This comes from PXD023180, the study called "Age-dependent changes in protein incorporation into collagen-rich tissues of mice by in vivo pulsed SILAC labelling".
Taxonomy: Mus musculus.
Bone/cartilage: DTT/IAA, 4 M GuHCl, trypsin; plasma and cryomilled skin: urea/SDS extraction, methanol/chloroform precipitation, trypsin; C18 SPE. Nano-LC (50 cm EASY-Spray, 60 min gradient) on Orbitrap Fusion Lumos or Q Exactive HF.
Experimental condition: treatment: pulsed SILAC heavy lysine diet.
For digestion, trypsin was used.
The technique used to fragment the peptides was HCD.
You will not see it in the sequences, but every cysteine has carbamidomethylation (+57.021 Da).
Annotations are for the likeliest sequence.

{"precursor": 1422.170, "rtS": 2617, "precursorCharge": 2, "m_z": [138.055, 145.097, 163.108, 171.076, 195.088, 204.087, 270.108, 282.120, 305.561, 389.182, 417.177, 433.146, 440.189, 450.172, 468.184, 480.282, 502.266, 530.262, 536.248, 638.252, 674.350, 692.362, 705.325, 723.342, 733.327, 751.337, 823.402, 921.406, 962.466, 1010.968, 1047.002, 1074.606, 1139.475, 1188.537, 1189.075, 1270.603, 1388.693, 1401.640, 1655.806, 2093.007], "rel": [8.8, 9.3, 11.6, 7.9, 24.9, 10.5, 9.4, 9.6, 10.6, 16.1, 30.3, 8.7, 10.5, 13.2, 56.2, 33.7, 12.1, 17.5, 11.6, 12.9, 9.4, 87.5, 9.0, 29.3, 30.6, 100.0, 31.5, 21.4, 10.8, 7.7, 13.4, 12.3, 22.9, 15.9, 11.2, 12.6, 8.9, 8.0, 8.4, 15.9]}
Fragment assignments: no assignments
Top hit: not identified
Precursor neutral mass: 2842.325 Da